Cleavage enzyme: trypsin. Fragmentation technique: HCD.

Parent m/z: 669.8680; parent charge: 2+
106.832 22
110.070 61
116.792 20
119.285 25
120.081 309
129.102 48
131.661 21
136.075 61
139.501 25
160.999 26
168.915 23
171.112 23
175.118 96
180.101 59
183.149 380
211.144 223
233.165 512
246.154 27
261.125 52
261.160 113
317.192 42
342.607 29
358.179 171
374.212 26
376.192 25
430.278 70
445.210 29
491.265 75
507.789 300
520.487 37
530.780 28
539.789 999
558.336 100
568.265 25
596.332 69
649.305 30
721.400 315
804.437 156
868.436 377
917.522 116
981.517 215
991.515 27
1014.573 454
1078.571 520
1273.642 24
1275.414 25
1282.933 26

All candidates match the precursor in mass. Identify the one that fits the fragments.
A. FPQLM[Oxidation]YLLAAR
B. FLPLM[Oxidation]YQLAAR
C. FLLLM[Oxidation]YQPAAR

The peptide is FLPLM[Oxidation]YQLAAR (B). How many b and y ions match? 5 for A, 13 for B and 7 for C.

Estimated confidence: almost certain
What each peak is: 120.081 imm(F), 136.075 imm(Y), 175.118 y1, 183.149 int LP-CO, 211.144 int LP, 233.165 a2, 246.154 y2, 261.125 int LM[Oxidation], 261.160 b2, 317.192 y3, 358.179 int PLM[Oxidation], 430.278 y4, 491.265 y8(2+), 507.789 y9-CH4SO(2+), 539.789 y9(2+), 558.336 y5, 596.332 y10(2+), 649.305 int PLM[Oxidation]YQ, 721.400 y6, 804.437 y7-CH4SO, 868.436 y7, 917.522 y8-CH4SO, 981.517 y8, 1014.573 y9-CH4SO, 1078.571 y9